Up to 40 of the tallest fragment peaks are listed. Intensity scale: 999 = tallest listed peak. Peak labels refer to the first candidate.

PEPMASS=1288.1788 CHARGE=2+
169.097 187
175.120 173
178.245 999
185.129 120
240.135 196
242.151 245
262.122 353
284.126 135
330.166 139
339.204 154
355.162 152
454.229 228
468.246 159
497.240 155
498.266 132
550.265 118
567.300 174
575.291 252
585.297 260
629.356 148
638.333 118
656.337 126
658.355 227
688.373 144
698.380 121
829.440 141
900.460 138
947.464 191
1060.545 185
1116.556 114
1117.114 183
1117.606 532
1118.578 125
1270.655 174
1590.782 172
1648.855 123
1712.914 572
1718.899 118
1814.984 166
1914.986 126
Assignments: y(1) +R (175.120), y(6) (658.355), y(9) +SMA (947.464), y(10) +L (1060.545), y(16) (1712.914), b(3) +LTD (330.166)
Call: LTDLAFTTPSLELLLSMAPVTADR
Confidence: 0.90
Runners-up: none close
Modifications: none
Formula: C115H191N27O37S
Monoisotopic mass: 2574.3615 Da
Mass error: -7.2 ppm
Explained intensity: 18%
Bond coverage: 6 of 23

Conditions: Species: Moorella thermoacetica ATCC 39073. Sample conditions: strain: ATCC 39073. Digestion protease: trypsin. Spectra were recorded on Orbitrap Fusion Lumos using HCD fragmentation.